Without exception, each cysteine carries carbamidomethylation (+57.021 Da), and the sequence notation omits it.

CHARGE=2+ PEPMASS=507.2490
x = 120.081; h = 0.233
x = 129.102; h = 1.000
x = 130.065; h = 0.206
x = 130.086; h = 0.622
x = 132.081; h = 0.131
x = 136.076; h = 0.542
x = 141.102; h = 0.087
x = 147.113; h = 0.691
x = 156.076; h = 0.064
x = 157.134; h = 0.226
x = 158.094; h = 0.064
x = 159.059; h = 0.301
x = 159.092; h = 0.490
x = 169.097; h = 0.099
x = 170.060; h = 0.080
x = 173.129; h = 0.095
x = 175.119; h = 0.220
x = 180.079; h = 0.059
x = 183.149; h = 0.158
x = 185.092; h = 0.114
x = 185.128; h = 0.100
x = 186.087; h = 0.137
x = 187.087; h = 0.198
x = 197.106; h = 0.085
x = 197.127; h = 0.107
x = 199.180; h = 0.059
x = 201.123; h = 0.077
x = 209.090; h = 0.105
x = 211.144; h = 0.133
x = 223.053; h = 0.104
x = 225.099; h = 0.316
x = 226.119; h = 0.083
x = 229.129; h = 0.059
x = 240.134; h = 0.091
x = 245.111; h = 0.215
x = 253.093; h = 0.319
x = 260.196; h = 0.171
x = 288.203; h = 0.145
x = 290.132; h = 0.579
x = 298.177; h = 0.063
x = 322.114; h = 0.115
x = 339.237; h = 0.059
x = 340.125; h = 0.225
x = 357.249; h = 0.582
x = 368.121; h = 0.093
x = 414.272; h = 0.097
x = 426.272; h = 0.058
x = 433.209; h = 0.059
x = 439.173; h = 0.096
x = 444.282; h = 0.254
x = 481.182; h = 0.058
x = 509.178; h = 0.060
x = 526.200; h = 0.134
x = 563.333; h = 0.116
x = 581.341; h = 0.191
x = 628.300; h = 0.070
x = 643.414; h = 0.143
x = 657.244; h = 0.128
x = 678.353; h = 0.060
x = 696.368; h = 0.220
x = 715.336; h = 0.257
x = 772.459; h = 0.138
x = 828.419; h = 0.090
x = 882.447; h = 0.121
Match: MWDHSPLK - 99%
Error: +3.4 ppm | Intensity explained: 48% | Bond coverage: 7 of 7 | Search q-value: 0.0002 | From protein: Peptidase S9 prolyl oligopeptidase catalytic domain-containing protein (TDE_0100, Q73RI8) | Species: Treponema denticola | Measured neutral mass: 1012.483 Da
Peak annotations: 129.102 (y1-H2O+), 130.086 (y1-NH3+), 147.113 (y1+), 159.092 (Imm-W), 260.196 (y2+), 290.132 (a2+), 298.177 (SPL internal), 322.114 (DHS-H2O internal), 339.237 (y3-H2O+), 340.125 (DHS internal), 357.249 (y3+), 426.272 (y4-H2O+), 439.173 (WDH internal), 444.282 (y4+), 563.333 (y5-H2O+), 581.341 (y5+), 657.244 (b5+), 678.353 (y6-H2O+), 696.368 (y6+), 882.447 (y7+)

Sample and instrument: Derived from Treponema denticola ATCC 35405. The sample: strain: ATCC 35405. Enzymatic digestion was performed using trypsin. Which instrument? Q Exactive.